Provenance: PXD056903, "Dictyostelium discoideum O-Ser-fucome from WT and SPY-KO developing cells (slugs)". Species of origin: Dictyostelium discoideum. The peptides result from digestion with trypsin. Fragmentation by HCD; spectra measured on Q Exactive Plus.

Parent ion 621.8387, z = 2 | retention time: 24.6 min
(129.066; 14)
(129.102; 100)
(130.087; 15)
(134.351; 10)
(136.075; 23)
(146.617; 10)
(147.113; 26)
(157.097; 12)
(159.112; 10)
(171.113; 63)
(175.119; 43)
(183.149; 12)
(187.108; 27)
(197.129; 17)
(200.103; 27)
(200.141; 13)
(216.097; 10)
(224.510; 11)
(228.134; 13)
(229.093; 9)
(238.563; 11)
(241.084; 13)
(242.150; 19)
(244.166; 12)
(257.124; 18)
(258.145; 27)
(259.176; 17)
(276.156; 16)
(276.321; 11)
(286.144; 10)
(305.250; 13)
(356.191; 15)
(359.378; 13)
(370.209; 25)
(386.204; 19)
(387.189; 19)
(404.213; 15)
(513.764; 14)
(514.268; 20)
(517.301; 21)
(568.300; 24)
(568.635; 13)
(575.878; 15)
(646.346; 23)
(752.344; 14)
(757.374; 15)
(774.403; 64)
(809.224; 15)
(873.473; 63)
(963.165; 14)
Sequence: LGAQVQELQEK [confident]
Mods: none | Elemental formula: C53H91N15O19 | Mass error: +1.0 ppm | Backbone bonds with an ion: 9 of 10 | Organism: Dictyostelium discoideum | Precursor neutral mass: 1241.663 Da
Annotated peaks: y1-H2O (129.102), y6 (774.403), y7 (873.473), b2 (171.113), y2-H2O (258.145), int. AQ (200.103), y1 (147.113), b4 (370.209), y5 (646.346), y4 (517.301), y3-NH3 (387.189), b3 (242.150), y3-H2O (386.204), int. GAQ (257.124), y2 (276.156), y6-NH3 (757.374), y1-NH3 (130.087), y3 (404.213), int. QVQ (356.191), int. GA (129.066), int. QV-CO (200.141), int. QV (228.134)